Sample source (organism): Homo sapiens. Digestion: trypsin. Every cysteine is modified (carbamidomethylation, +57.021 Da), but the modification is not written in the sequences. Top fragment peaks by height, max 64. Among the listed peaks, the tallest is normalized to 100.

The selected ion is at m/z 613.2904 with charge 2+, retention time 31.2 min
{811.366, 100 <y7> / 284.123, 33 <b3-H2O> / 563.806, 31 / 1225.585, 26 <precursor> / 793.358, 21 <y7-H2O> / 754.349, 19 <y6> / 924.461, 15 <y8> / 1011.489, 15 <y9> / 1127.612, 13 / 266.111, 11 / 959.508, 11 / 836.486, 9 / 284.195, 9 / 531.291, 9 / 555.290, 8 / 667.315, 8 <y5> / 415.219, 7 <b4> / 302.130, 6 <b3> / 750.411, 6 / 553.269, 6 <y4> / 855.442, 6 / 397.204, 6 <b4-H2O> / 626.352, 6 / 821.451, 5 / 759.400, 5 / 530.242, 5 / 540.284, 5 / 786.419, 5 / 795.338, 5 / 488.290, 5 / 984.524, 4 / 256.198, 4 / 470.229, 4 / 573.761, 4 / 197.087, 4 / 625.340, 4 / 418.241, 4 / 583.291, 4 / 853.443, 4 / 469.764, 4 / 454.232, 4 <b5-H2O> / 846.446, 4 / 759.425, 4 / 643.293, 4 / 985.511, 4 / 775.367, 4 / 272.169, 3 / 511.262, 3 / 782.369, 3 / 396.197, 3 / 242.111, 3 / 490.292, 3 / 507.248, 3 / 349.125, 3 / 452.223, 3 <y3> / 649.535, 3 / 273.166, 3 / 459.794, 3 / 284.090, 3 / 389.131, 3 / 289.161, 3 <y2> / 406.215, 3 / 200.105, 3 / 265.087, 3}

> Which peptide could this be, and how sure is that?
(ac)-ATSLGSNTYNR
Conf.: 99%